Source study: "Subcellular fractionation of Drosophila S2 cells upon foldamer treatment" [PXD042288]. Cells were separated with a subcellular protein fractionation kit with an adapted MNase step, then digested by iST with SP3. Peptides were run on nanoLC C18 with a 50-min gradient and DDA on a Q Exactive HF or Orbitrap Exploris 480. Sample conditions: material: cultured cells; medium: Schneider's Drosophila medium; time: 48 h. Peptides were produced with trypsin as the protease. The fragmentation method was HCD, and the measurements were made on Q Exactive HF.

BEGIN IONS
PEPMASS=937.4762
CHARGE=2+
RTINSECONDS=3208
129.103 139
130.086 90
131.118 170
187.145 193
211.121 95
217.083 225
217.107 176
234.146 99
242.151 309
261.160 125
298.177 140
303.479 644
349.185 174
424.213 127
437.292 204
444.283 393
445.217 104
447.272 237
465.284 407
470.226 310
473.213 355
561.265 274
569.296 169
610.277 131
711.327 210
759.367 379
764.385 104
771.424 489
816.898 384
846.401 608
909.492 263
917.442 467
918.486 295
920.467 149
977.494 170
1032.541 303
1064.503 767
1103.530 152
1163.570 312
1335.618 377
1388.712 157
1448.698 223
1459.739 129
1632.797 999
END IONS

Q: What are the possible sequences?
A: LQPSLGDVFASPTPDSSR
Chance of being right: 90%

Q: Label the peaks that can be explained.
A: 349.19 -> y3+ +SSR; 561.27 -> y5+ +PD; 759.37 -> y7+ +PT; 846.40 -> y8+ +S; 917.44 -> y9+ +A; 1064.50 -> y10+ +F; 1163.57 -> y11+ +V; 1335.62 -> y13+ +GD; 1448.70 -> y14+ +L; 1632.80 -> y16+ +PS; 816.90 -> y16++; 242.15 -> b2+ +LQ; 298.18 -> PSL internal; 470.23 -> PSLGD internal; 569.30 -> PSLGDV internal